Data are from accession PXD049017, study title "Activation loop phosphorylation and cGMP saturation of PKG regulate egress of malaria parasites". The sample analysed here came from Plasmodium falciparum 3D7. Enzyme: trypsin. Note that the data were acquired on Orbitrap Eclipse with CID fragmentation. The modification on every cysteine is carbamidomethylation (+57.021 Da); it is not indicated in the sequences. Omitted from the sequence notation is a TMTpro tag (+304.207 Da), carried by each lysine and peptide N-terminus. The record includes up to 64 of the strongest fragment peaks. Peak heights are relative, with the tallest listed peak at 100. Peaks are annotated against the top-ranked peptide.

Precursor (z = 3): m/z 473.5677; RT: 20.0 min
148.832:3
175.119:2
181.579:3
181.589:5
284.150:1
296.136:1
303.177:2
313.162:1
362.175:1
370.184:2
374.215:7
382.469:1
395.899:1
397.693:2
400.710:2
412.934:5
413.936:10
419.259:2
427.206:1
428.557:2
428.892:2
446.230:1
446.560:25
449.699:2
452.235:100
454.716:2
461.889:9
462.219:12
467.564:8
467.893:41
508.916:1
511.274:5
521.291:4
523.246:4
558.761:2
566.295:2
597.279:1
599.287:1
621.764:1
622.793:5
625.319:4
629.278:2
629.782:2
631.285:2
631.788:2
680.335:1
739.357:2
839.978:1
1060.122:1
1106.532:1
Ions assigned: 175.119 is y1, 303.177 is y2, 374.215 is y3, 511.274 is y4, 625.319 is y5, 313.162 is y5++, 739.357 is y6, 370.184 is y6++, 427.206 is y7++, 419.259 is b1, 566.295 is b2, 680.335 is b3, 523.246 is b6++, 558.761 is b7++, 622.793 is b8++, 452.235 is precursor-CH4SO+++, 467.564 is precursor-H2O+++, 467.893 is precursor-NH3+++
Best hit: NM[+15.9949]NNNHAQR
Chance of being right: 99%
Modifications: oxidation on M2
Monoisotopic mass: 1417.6805 Da
Error: +0.5 ppm
Share of listed intensity explained: 63%
Backbone bonds with an ion: 8 of 8
Source protein: Rhoptry neck protein 4 (PF3D7_1116000, Q8IIK5)
Observed mass: 1417.681 Da
Residues whose order the peaks leave open: none